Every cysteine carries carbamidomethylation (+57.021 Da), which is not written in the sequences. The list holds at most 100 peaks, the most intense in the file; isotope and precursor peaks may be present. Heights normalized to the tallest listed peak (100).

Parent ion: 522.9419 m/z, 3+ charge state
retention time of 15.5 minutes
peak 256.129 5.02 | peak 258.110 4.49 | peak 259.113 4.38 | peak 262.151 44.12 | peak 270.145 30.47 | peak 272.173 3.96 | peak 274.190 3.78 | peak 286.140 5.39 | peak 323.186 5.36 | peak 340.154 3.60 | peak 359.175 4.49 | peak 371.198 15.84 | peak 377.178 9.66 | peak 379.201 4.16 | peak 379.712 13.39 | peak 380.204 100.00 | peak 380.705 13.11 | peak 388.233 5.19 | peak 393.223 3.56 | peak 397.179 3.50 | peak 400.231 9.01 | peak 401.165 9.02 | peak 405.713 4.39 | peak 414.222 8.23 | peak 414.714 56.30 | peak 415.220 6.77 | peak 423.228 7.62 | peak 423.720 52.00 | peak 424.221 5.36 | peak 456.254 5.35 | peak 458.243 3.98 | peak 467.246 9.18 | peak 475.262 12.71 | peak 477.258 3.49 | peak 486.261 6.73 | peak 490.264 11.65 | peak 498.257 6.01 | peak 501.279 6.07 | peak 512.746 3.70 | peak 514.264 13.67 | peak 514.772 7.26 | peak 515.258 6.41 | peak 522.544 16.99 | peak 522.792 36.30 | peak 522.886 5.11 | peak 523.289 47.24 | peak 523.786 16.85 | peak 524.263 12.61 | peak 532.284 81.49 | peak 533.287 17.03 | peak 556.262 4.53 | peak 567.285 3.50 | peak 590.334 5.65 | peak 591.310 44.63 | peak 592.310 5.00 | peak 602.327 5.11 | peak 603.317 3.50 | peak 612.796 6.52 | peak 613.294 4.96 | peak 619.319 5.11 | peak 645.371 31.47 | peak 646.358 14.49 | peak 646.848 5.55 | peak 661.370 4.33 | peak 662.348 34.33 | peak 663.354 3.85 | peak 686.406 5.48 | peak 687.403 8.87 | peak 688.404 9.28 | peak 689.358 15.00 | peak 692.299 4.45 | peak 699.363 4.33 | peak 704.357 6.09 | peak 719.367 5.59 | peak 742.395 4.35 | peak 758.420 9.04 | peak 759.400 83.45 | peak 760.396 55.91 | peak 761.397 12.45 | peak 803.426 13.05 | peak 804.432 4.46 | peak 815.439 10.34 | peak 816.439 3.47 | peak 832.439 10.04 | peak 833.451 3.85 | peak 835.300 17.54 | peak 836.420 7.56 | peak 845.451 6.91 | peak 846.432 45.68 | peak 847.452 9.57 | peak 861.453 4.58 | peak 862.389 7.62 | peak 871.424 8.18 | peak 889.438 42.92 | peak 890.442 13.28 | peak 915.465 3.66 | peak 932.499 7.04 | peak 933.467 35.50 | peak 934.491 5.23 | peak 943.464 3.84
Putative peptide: M[Oxidation]KPEIHPVYPPSR (90%)
PTMs: oxidation on M1
Theoretical neutral mass: 1565.8024 Da
Mass error: +0.9 ppm
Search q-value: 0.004
Source protein: Large ribosomal subunit protein bL31 (rpmE, Q1D230)
Protein's organism: Myxococcus xanthus
Neutral mass: 1565.804 Da
Residues the ladder does not order: M1-H6, P7-V8, S12-R13
Peak labels: y2 = 262.151, y4 = 456.254, y5 = 619.319, y7 = 815.439, y7 isotope = 816.439, y8-H2O = 934.491

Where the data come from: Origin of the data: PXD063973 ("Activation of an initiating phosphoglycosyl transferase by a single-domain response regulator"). The analysed material came from Myxococcus xanthus DK 1622. Experimental condition: strain: DK1622 background; material: cells. The peptides come from proteins digested with trypsin. The instrument was Orbitrap Exploris 480, and the fragmentation method was HCD.